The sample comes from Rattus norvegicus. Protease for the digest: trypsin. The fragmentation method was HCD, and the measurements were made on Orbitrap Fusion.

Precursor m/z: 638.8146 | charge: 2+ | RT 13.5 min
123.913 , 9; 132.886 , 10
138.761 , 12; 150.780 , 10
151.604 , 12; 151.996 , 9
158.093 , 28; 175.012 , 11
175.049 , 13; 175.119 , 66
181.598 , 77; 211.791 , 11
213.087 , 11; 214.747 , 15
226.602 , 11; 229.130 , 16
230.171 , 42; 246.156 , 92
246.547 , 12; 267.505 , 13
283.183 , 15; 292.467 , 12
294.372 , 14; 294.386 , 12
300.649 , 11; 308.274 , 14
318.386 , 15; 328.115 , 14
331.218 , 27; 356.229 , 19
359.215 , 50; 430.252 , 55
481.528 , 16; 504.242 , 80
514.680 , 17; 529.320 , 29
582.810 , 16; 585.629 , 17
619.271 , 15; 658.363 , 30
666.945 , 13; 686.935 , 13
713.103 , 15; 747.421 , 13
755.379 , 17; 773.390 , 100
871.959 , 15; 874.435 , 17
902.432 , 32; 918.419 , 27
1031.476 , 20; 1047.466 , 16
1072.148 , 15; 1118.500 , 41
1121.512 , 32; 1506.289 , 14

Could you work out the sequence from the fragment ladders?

Converting the precursor at m/z 638.8146 (2+) to neutral mass gives 1275.615 Da.

Start at 19.018 (water plus a proton) and follow the y series from the C-terminus:
y1 175.119: +156.101 = R
y2 246.156: +71.037 = A
y4 504.242: +258.086 = a gap consistent with E + E
y5 619.271: +115.029 = D
y 918.419: +299.148 = tentatively L/I + W, order unknown
Between the last y ion and the whole peptide (MH+): 358.20 = E with the terminal +229.16

The b-ion series, read from the N-terminus, with a start of 1.007 (one proton):
b1 359.215: +358.208 = E with the terminal +229.16
b2 430.252: +71.037 = A
b3 529.320: +99.068 = V
b4 658.363: +129.043 = E
b5 773.390: +115.027 = D
b6 902.432: +129.042 = E
b7 1031.476: +129.044 = E
Difference between MH+ less water and the last b ion: 227.14 = tentatively A + R, or L/I + N, or Q + V, order unknown

The peptide in the match is (tmt)-EAVEDEEAR, at 1275.615 Da by calculation.

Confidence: 0.99
Ions assigned: 158.093 [y1-NH3]; 175.119 [y1]; 229.130 [y2-NH3]; 230.171 [intact tag]; 246.156 [y2]; 331.218 [a1]; 359.215 [b1]; 430.252 [b2]; 504.242 [y4]; 529.320 [b3]; 619.271 [y5]; 658.363 [b4]; 755.379 [b5-H2O]; 773.390 [b5]; 874.435 [a6]; 902.432 [b6]; 918.419 [y8]; 1031.476 [b7]